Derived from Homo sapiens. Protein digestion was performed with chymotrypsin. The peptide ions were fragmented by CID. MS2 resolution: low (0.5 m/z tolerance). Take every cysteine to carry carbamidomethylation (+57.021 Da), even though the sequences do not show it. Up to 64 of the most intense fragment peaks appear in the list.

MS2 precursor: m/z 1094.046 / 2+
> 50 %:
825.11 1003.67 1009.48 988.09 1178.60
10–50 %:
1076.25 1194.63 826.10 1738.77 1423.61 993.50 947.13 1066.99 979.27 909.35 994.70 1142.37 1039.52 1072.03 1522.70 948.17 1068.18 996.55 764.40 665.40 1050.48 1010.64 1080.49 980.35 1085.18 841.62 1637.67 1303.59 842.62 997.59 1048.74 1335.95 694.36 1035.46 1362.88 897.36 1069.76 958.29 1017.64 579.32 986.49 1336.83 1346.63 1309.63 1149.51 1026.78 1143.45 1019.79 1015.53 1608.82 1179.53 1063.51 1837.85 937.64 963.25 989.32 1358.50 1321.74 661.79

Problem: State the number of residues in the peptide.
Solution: 19 amino acid residues.

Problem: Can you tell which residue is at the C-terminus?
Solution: That is tyrosine (Y).

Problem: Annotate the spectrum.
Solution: 579.32 y4; 694.36 y5; 1009.48 y8; 1080.49 y9; 1194.63 y10; 1309.63 y11; 1423.61 y12; 1522.70 y13; 1637.67 y14; 1738.77 y15; 1837.85 y16; 988.09 y17++; 665.40 b6; 764.40 b7; 993.50 b9; 1178.60 b11; 1346.63 b13; 1608.82 b15; 947.13 b17++; 1003.67 b18++; 1063.51 y9-NH3; 1085.18 prec-H2O++; 1010.64 y8 13C; 1179.53 b11 13C

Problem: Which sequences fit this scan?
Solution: VLHVTDVNDNAPAFDRQLY - confident

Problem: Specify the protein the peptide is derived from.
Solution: Protocadherin-16 (DCHS1, Q96JQ0), residues 459 to 477.

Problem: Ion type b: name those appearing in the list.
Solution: b6, b7, b9, b11, b13, b15, b17 and b18.